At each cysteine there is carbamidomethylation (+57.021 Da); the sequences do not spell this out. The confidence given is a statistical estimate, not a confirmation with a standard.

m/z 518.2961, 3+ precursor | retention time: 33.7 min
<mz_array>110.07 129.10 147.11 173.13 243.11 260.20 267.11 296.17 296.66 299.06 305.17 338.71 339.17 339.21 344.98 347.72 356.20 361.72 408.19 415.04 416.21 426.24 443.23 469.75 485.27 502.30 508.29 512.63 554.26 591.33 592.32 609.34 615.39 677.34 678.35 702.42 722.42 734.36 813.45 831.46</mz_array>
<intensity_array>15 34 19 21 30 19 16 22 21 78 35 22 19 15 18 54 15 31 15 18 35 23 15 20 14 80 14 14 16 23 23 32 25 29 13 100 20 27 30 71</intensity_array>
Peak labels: 147.11 -> y1+ +K | 260.20 -> y2+ +L | 502.30 -> y4+ +NQ | 615.39 -> y5+ +I | 702.42 -> y6+ +S | 831.46 -> y7+ +E | 508.29 -> b4+ | 609.34 -> b5+ +T | 305.17 -> b5++ | 722.42 -> b6+ +I | 361.72 -> b6++ | 426.24 -> b7++ +E | 469.75 -> b8++ +S | 129.10 -> y1-H2O+ | 485.27 -> y4-NH3+ | 813.45 -> y7-H2O+ | 591.33 -> b5-H2O+ | 296.17 -> b5-H2O++ | 296.66 -> b5-NH3++ | 243.11 -> internal NQ | 267.11 -> internal HE | 356.20 -> internal INQ | 443.23 -> internal SINQ | 110.07 -> imm H
First choice: KIHETIESINQLK
Probability correct: 99%
Close rivals: none in contention
Mods: none | Formula: C68H117N19O22 | Calculated mass: 1551.8621 Da | Precursor mass error: +2.8 ppm | Explained intensity: 63% | Cleavages seen: 8 of 12 | Neutral mass: 1551.866 Da | Residues the ladder does not order: K1-E4, N10-Q11

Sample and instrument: Biological source: Homo sapiens. For these spectra the fragmentation method was HCD.